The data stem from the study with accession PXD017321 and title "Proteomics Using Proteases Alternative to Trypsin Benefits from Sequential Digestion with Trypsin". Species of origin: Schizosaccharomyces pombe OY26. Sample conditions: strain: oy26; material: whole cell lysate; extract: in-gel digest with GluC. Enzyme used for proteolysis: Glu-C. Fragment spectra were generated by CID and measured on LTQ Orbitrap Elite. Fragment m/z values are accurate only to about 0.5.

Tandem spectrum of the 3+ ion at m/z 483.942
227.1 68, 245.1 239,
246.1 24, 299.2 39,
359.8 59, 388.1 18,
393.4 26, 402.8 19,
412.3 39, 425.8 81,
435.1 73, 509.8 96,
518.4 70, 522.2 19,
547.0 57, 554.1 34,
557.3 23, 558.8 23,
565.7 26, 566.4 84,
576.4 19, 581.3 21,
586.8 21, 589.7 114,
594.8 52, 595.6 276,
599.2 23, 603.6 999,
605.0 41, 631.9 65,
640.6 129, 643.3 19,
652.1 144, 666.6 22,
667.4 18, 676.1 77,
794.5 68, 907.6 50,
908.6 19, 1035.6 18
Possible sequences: {"VAQLKKNYFLPE": "99%"}
Chemical formula: C69H108N16O18 | Bond coverage: 7 of 11 | Species: Schizosaccharomyces pombe | Precursor neutral mass: 1448.804 Da
Peak annotations:
y2-H2O 227.1
y2 245.1
b3 299.2
b4 412.3
b9^2 547.0
b10^2 603.6
y10^2 640.6
b11^2 652.1
y11^2 676.1